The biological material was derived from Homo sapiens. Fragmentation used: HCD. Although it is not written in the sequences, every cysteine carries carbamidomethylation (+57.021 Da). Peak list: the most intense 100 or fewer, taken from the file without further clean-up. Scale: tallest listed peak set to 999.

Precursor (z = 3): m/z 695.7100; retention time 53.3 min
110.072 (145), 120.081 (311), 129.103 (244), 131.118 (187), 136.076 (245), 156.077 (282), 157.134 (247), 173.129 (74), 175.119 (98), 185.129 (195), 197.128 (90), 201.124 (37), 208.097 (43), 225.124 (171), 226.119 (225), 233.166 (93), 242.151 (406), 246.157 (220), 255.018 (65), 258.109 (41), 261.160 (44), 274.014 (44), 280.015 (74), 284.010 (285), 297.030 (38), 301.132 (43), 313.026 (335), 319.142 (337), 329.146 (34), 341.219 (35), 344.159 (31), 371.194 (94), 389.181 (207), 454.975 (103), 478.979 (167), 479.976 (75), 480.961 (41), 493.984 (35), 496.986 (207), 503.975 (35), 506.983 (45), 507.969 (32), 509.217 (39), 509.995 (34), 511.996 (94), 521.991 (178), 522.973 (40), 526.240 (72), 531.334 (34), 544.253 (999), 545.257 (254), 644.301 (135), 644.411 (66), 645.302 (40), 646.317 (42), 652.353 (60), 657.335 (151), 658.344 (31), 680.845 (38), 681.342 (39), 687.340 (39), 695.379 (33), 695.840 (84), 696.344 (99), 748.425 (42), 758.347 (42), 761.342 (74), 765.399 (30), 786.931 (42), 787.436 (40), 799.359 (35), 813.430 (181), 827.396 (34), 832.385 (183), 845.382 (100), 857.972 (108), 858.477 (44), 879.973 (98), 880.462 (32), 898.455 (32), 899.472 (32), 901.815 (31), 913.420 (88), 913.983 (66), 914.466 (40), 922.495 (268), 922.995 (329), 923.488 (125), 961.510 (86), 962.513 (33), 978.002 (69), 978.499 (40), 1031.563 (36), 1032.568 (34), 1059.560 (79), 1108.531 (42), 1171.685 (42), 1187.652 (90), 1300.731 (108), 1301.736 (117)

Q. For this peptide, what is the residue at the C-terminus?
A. Residue: histidine (H).

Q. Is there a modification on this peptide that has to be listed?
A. The answer is no.

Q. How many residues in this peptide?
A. A total of 19 residues.

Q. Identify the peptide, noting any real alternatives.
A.
1) IQEAASQGLKFVGVIPQYH	very high

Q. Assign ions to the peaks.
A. 110.072 [imm(H)]; 120.081 [imm(F)]; 136.076 [imm(Y)]; 156.077 [y1]; 225.124 [b2-NH3]; 226.119 [int. PQ]; 242.151 [b2]; 258.109 [int. QE]; 301.132 [y2-H2O]; 319.142 [y2]; 329.146 [int. QEA]; 344.159 [int. ASQG]; 371.194 [b3]; 389.181 [int. PQY]; 526.240 [y4-H2O]; 544.253 [y4]; 545.257 [y4 13C]; 657.335 [y5]; 658.344 [y5 13C]; 786.931 [y14^2+]; 787.436 [y14^2+ 13C]; 813.430 [y7]; 857.972 [y16^2+]; 858.477 [y16^2+ 13C]; 880.462 [b9-H2O]; 898.455 [b9]; 913.983 [y17-NH3^2+]; 922.495 [y17^2+]; 922.995 [y17^2+ 13C]; 978.002 [y18-NH3^2+]; 978.499 [y18-NH3^2+ 13C]; 1059.560 [y9]; 1187.652 [y10]; 1300.731 [y11]; 1301.736 [y11 13C]